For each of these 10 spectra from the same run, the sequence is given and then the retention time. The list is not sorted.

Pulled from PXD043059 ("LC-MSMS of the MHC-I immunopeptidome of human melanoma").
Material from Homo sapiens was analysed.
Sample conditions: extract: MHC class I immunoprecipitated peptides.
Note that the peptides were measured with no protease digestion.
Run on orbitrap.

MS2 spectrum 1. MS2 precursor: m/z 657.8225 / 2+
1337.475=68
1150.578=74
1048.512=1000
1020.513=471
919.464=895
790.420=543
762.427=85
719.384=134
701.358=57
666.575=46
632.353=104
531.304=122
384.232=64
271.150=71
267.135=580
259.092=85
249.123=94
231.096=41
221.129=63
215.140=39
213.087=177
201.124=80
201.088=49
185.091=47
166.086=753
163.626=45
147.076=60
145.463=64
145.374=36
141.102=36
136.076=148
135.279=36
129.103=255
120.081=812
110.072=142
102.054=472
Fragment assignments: [(102.054, "E immonium"), (120.081, "F immonium"), (166.086, "y1"), (201.088, "int AE"), (213.087, "int ET-H2O"), (231.096, "int ET"), (249.123, "y2-H2O"), (259.092, "int EE"), (267.135, "y2"), (271.150, "b2"), (384.232, "b3"), (531.304, "b4"), (632.353, "b5"), (719.384, "b6"), (762.427, "a7"), (790.420, "b7"), (919.464, "b8"), (1020.513, "a9"), (1048.512, "b9")]
Rank 1: NRLFTSAEETF, probability 99%
Eluted at 70.5 min

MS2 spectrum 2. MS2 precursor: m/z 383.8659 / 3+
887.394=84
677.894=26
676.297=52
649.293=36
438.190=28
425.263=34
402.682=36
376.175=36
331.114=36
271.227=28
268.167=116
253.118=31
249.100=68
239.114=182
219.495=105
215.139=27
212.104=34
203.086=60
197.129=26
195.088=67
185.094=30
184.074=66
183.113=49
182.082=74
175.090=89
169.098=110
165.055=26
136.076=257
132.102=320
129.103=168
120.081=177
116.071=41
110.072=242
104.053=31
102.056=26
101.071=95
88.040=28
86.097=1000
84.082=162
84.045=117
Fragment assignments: [(84.045, "Q-NH3 immonium"), (86.097, "L/I immonium"), (101.071, "Q immonium"), (110.072, "H immonium"), (132.102, "y1"), (136.076, "Y immonium"), (197.129, "int TL-H2O"), (215.139, "int TL"), (239.114, "b2"), (376.175, "b3"), (402.682, "b6^2"), (438.190, "int HHY"), (676.297, "b5"), (887.394, "b7-H2O")]
Rank 1: THHYHQTLL, probability 98%
Eluted at 33.0 min

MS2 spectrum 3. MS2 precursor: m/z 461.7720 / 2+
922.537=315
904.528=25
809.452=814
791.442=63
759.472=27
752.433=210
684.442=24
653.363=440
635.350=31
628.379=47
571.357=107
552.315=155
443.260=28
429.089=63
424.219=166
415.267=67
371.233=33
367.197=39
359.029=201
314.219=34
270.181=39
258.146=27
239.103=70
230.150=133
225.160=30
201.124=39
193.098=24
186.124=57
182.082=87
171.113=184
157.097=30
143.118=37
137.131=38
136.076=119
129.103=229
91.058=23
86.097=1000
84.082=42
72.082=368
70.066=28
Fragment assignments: [(72.082, "V immonium"), (84.082, "K-NH3 immonium"), (86.097, "L/I immonium"), (129.103, "int GV-CO"), (136.076, "Y immonium"), (143.118, "a2"), (157.097, "int GV"), (171.113, "b2"), (182.082, "y1"), (186.124, "int KG"), (201.124, "int VT"), (230.150, "int TK"), (239.103, "y2"), (258.146, "int GVT"), (270.181, "b3"), (314.219, "int KGK"), (367.197, "y3"), (371.233, "b4"), (415.267, "int TKGK"), (424.219, "y4"), (552.315, "y5"), (635.350, "y6-H2O"), (653.363, "y6"), (684.442, "b7"), (752.433, "y7"), (791.442, "y8-H2O"), (809.452, "y8"), (922.537, "prec")]
Rank 1: IGVTKGKGY, probability 99%
Eluted at 46.3 min

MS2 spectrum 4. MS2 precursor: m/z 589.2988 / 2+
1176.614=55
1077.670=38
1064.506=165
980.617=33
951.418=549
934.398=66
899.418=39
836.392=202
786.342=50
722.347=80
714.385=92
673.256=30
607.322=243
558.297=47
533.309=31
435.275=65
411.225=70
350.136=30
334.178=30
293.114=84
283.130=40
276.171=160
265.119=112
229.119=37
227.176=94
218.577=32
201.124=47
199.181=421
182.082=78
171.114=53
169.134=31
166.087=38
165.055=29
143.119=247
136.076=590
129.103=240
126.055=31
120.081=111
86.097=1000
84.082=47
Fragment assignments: [(86.097, "L/I immonium"), (120.081, "F immonium"), (166.087, "y1"), (199.181, "a2"), (201.124, "int LD-CO"), (227.176, "b2"), (229.119, "int LD"), (435.275, "y3"), (607.322, "y5"), (722.347, "y6"), (836.392, "y7"), (899.418, "b8"), (934.398, "y8-NH3"), (951.418, "y8"), (1064.506, "y9")]
Rank 1: ILDNDGDRLF, probability 99%
Eluted at 74.0 min

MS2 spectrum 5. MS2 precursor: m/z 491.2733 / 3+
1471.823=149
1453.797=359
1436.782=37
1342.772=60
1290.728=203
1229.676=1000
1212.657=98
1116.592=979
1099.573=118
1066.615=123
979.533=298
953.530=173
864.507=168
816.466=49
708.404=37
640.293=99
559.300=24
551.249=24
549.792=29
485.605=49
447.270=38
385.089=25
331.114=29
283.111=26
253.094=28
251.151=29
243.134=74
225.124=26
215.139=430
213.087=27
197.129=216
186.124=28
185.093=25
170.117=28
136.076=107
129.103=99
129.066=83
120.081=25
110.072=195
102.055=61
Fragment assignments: [(102.055, "a1"), (110.072, "H immonium"), (136.076, "Y immonium"), (215.139, "a2"), (225.124, "b2-H2O"), (243.134, "b2"), (251.151, "int IH"), (253.094, "int HD"), (549.792, "y8-H2O^2"), (708.404, "y5"), (864.507, "y6"), (979.533, "y7"), (1099.573, "y8-NH3"), (1116.592, "y8"), (1212.657, "y9-NH3"), (1229.676, "y9"), (1290.728, "b10"), (1342.772, "y10")]
Rank 1: EIIHDRIKREY, probability 99%
Eluted at 35.7 min

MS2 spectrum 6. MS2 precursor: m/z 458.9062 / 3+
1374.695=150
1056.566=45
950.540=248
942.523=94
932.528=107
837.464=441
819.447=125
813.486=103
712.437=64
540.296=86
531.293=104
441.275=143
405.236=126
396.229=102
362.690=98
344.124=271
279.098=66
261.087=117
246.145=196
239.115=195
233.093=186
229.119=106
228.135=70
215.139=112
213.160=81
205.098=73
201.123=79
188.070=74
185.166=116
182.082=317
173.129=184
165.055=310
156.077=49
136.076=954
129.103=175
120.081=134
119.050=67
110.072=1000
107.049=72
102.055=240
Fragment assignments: [(102.055, "E immonium"), (110.072, "H immonium"), (136.076, "Y immonium"), (182.082, "y1"), (201.123, "int ID-CO"), (215.139, "int TI"), (229.119, "int ID"), (239.115, "b2"), (279.098, "y2-NH3"), (362.690, "b6^2"), (531.293, "b9-H2O^2"), (540.296, "b9^2"), (819.447, "b7-H2O"), (837.464, "b7"), (932.528, "b8-H2O"), (950.540, "b8")]
Rank 1: HTIDRTILENY, probability 99%
Eluted at 60.0 min

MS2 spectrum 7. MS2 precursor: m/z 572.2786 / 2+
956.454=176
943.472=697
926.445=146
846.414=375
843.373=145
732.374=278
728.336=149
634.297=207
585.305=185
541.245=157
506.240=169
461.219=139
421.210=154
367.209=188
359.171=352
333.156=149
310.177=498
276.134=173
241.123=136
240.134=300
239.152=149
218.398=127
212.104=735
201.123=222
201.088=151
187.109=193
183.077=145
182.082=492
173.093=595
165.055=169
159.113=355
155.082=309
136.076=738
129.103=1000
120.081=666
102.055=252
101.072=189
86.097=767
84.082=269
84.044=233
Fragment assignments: [(84.044, "E-H2O immonium"), (84.082, "K-NH3 immonium"), (101.072, "Q immonium"), (102.055, "a1"), (120.081, "F immonium"), (136.076, "Y immonium"), (173.093, "a2"), (182.082, "y1"), (183.077, "b2-H2O"), (201.088, "b2"), (212.104, "int PN"), (276.134, "int FQ"), (310.177, "y2"), (359.171, "int PNF"), (421.210, "y3-NH3"), (506.240, "int PNFF"), (541.245, "b5-H2O"), (585.305, "y4"), (634.297, "int PNFFQ"), (732.374, "y5"), (846.414, "y6"), (926.445, "y7-NH3"), (943.472, "y7")]
Rank 1: EAPNFFQKY, probability 99%
Eluted at 69.9 min

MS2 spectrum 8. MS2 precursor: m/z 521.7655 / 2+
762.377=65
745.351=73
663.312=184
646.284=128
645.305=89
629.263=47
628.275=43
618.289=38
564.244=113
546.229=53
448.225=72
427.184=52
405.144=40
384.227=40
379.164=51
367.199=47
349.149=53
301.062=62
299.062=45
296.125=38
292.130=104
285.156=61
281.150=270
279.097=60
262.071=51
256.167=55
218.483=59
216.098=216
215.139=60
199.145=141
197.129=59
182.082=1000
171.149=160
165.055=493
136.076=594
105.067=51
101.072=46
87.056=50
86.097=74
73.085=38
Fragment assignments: [(101.072, "Q immonium"), (136.076, "Y immonium"), (171.149, "int VV-CO"), (182.082, "y1"), (199.145, "int VV"), (216.098, "b2"), (256.167, "int GVV"), (281.150, "y2"), (285.156, "int QGV"), (292.130, "int QY"), (349.149, "int YQG"), (379.164, "b3"), (384.227, "int QGVV"), (546.229, "b5-H2O"), (564.244, "b5"), (645.305, "b6-H2O"), (646.284, "b6-NH3"), (663.312, "b6"), (745.351, "b7-NH3"), (762.377, "b7")]
Rank 1: SQYQGVVVY, probability 99%
Eluted at 67.3 min

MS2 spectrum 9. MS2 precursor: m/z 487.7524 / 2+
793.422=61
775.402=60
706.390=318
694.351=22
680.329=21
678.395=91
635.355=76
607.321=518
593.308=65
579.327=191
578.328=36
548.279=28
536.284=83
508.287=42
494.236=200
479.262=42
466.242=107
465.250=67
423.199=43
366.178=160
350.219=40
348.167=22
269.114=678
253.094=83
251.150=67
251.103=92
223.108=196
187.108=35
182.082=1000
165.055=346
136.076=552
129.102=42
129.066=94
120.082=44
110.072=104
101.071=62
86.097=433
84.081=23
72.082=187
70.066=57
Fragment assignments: [(72.082, "V immonium"), (86.097, "L/I immonium"), (101.071, "a2"), (110.072, "H immonium"), (129.066, "b2"), (136.076, "Y immonium"), (182.082, "y1"), (187.108, "int VS"), (251.103, "y2-H2O"), (251.150, "int HL"), (253.094, "int DH"), (269.114, "y2"), (350.219, "int HLV"), (366.178, "int IDH"), (423.199, "int GIDH"), (465.250, "int DHLV"), (466.242, "a5"), (479.262, "int IDHL"), (494.236, "b5"), (579.327, "a6"), (607.321, "b6"), (678.395, "a7"), (706.390, "b7"), (793.422, "b8")]
Rank 1: AGIDHLVSY, probability 98%
Eluted at 64.4 min

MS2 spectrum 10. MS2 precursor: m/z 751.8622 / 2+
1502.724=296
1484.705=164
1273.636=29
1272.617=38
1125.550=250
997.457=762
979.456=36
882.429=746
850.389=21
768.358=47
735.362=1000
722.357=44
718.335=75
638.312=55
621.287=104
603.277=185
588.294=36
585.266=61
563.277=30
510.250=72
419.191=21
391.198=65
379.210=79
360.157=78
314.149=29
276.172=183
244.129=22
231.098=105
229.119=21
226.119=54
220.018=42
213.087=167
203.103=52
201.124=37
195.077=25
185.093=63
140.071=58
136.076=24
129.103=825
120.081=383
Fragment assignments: [(120.081, "F immonium"), (203.103, "a2"), (213.087, "b2-H2O"), (226.119, "int PQ"), (231.098, "b2"), (244.129, "int KD"), (276.172, "int FK"), (360.157, "b3-H2O"), (379.210, "y3"), (391.198, "int FKD"), (510.250, "y4"), (563.277, "y9^2"), (603.277, "b5-H2O"), (621.287, "b5"), (638.312, "y5"), (718.335, "y6-NH3"), (735.362, "y6"), (768.358, "b6"), (882.429, "y7"), (997.457, "y8"), (1125.550, "y9"), (1272.617, "y10")]
Rank 1: ETFKDFPQMGRF, probability 99%
Eluted at 76.4 min